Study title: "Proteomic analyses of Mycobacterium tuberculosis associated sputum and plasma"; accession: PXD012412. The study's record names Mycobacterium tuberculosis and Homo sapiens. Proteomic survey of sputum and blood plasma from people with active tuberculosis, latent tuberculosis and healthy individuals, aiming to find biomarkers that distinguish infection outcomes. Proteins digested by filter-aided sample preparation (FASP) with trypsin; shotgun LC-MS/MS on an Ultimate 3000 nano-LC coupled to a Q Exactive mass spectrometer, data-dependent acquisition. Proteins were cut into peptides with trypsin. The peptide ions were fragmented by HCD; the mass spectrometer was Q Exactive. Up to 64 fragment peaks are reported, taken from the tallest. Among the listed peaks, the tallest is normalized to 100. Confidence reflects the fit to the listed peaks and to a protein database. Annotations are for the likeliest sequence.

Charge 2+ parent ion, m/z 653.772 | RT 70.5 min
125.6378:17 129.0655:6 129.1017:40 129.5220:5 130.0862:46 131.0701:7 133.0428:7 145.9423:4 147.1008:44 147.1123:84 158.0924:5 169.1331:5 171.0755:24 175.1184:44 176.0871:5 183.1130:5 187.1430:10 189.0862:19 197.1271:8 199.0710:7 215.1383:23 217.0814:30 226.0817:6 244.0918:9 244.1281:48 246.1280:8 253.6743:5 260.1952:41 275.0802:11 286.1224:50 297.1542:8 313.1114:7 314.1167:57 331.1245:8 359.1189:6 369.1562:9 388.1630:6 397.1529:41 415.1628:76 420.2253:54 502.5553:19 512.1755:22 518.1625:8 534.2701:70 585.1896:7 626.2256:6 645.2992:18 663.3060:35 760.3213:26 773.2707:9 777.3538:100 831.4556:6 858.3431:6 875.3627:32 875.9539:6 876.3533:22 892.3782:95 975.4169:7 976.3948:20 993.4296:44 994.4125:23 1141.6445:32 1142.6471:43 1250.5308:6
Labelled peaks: y1 +K 147.1123, y2 +L 260.1952, y3 +C(+57.02) 420.2253, y4 +N 534.2701, y5 +E 663.3060, y6 +N 777.3538, y7 +D 892.3782, y8 +T 993.4296, b3 +C(+39.99)GL 314.1167, b4 +T 415.1628, b7 +DNE 773.2707, y1-H2O 129.1017, y1-NH3 130.0862, y5-H2O 645.2992, y6-NH3 760.3213, y7-NH3 875.3627, y8-H2O 975.4169, y8-NH3 976.3948, b4-H2O 397.1529, b5-H2O 512.1755, b6-H2O 626.2256, a3 286.1224, int LT-CO 187.1430, int TD-CO 189.0862, int LT-H2O 197.1271, int TD-H2O 199.0710, int LT 215.1383, int TD 217.0814, int NE-H2O 226.0817, int NE 244.0918, int NC(+57.02) 275.0802, int TDN-H2O 313.1114, int TDN 331.1245, int DNE 359.1189, int NC(+57.02)L 388.1630, int NENC(+57.02) 518.1625, immonium C(cam) 133.0428
Candidates: {"C(+39.99)GLTDNENC(+57.02)LK": "more likely than not, 70%", "something else": "less likely, 30%"}
Observed mass: 1305.529 Da